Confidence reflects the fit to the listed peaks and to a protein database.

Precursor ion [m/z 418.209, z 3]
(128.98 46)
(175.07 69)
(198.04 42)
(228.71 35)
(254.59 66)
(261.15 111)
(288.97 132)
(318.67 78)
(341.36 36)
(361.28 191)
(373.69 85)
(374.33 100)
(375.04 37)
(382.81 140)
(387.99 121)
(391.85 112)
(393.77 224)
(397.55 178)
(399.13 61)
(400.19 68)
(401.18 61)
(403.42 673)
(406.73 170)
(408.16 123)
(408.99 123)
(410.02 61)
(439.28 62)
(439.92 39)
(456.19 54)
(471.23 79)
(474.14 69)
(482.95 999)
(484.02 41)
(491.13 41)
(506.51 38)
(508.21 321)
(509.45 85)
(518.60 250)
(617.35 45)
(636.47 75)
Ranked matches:
  GC[+57.0215]GTLFKNAER, good
Molecular formula: C52H85N17O17S
Cleavages seen: 4 of 10
Protein's organism: Mus musculus
Peak assignments: 175.07 [y1], 318.67 [b6^2], 373.69 [b7-H2O^2 or y6-H2O^2], 382.81 [y6^2 or b7^2], 439.28 [y7^2], 518.60 [y9^2], 617.35 [y5], 636.47 [b6]

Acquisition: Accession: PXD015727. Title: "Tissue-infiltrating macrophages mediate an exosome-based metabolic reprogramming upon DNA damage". The sample material stems from Mus musculus. Protein cleavage by trypsin. MS instrument: LTQ Orbitrap. The fragment scans are low resolution (about ±0.5 m/z).